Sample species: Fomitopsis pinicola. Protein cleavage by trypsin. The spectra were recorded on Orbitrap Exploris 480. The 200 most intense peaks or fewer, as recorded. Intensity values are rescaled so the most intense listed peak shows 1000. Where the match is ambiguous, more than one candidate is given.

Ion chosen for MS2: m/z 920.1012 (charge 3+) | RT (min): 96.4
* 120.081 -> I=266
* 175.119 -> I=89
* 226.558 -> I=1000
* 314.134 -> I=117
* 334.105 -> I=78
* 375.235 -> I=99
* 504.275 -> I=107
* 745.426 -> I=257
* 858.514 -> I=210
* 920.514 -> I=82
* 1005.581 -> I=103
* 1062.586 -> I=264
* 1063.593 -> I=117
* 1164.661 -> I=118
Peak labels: 120.081 F immonium, 175.119 y1+, 314.134 internal PTD, 334.105 internal SMD, 375.235 y3+, 504.275 y4+, 745.426 y6+, 858.514 y7+, 1005.581 y8+, 1062.586 y9+, 1063.593 y9+ isotope
Sequence: QSSMDELGGFEPTDTTGFIQIESIR
Est. probability: 0.90
Molecular formula: C118H184N30O44S
Mass error: +0.5 ppm
Share of listed intensity explained: 59%
Cleavages seen: 7 of 24
Neutral mass: 2757.282 Da
Stretches of unproven order: Q1-T16, Q20-I21, S23-I24